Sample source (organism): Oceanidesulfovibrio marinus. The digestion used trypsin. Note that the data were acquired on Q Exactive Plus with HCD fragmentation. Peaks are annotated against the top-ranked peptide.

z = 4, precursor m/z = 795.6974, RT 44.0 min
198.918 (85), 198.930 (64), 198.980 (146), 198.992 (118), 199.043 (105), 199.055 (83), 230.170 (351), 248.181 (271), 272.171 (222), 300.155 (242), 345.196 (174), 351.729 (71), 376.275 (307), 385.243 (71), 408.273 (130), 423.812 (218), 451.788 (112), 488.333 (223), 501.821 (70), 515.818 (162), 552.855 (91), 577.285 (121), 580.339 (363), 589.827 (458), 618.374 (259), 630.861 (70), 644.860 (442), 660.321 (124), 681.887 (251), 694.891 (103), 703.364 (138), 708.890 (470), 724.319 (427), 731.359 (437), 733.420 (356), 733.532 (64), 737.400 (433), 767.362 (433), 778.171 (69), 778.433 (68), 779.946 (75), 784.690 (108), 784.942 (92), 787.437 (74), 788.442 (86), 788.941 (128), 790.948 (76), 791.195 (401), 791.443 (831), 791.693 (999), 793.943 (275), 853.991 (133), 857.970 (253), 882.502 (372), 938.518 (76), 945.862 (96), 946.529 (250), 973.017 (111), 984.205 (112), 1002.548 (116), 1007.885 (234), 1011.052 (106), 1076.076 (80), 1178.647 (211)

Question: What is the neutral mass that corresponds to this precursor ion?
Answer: Taking the proton mass 1.00728 off the m/z and then multiplying by 4 gives 3178.760 Da.

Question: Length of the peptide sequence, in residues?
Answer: Its length is 19 residues.

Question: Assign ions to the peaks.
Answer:
m/z 791.693: p-NH3⁴⁺ isotope
m/z 791.443: p-NH3⁴⁺
m/z 708.890: b_8²⁺
m/z 644.860: b_7²⁺
m/z 737.400: b_9²⁺
m/z 791.195: p-H2O⁴⁺
m/z 882.502: y_11²⁺
m/z 580.339: b_6²⁺
m/z 733.420: y_8²⁺
m/z 230.170: cleaved tag
m/z 376.275: y_1
m/z 793.943: b_10²⁺
m/z 618.374: y_6²⁺
m/z 857.970: b_11²⁺
m/z 946.529: y_12²⁺
m/z 488.333: y_4²⁺
m/z 423.812: y_3²⁺
m/z 345.196: b_1
m/z 515.818: b_5²⁺
m/z 853.991: y_10²⁺
m/z 408.273: b_3²⁺
m/z 788.941: y_9-NH3²⁺
m/z 451.788: b_4²⁺
m/z 973.017: b_13²⁺
m/z 1011.052: y_13²⁺
m/z 945.862: y_18³⁺
m/z 784.942: b_10-H2O²⁺
m/z 552.855: y_5²⁺
m/z 788.442: y_9-H2O²⁺
m/z 351.729: b_2²⁺
m/z 733.532: y_2

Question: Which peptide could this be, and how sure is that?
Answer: (tmt)-DK(tmt)LSQEEQGLQTEMEELK(tmt)K(tmt) [99%]

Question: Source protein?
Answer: OmpH family outer membrane protein (DQK91_20255, A0A6P1ZAS1), residues 56 to 74.

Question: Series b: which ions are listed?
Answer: b1, b2, b3, b4, b5, b6, b7, b8, b9, b10, b11 and b13.

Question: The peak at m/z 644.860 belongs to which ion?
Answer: The signal at m/z 644.860 corresponds to b_7²⁺, namely the first 7 residues (DKLSQEE), charge 2+.

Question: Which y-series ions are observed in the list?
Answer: y1, y2, y3, y4, y5, y6, y8, y10, y11, y12, y13 and y18.